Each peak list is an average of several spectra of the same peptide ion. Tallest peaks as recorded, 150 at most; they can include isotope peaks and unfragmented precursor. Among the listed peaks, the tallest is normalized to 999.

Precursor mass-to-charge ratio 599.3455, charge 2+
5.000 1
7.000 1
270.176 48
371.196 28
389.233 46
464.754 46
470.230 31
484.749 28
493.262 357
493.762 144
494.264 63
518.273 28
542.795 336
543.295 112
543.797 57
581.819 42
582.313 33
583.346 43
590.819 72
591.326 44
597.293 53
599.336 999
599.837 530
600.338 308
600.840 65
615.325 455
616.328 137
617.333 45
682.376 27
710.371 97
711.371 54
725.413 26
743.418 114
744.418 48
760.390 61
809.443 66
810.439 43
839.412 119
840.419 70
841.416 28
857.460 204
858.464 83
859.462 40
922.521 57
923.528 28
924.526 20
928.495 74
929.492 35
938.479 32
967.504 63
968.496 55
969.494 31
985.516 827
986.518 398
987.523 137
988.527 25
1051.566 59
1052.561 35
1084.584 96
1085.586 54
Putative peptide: LVGANKPELEK 0.99
Theoretical neutral mass: 1196.6765 Da
Cleavages seen: 10 of 10
Order not shown by the fragments: none
Fragment assignments: 599.336 [p 2+], 985.516 [y9], 599.837 [p 2+ M+1], 615.325 [y5], 986.518 [y9 M+1], 493.262 [y9 2+], 542.795 [y10 2+], 600.338 [p 2+ M+2], 857.460 [y7], 493.762 [y9 2+ M+1], 987.523 [y9 M+2], 616.328 [y5 M+1], 743.418 [y6], 543.295 [y10 2+ M+1], 1084.584 [y10], 858.464 [y7 M+1], 928.495 [y8], 590.819 [p-NH3 2+], 809.443 [b8], 600.840 [p 2+ M+3], 494.264 [y9 2+ M+2], 967.504 [y9-H2O], 1051.566 [b10], 543.797 [y10 2+ M+2], 922.521 [b9], 968.496 [y9-H2O M+1], 1085.586 [y10 M+1], 270.176 [b3], 744.418 [y6 M+1], 389.233 [y3], 464.754 [y8 2+], 617.333 [y5 M+2], 591.326 [p-NH3 2+ M+1], 583.346 [b6], 810.439 [b8 M+1], 859.462 [y7 M+2], 1052.561 [b10 M+1], 929.492 [y8 M+1], 969.494 [y9-H2O M+2], 371.196 [internal GANK], 484.749 [y9-NH3 2+], 923.528 [b9 M+1], 518.273 [y4], 725.413 [y6-H2O], 988.527 [y9 M+3], 924.526 [b9 M+2]

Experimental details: Species of origin: Zea mays. Fragmented by CID.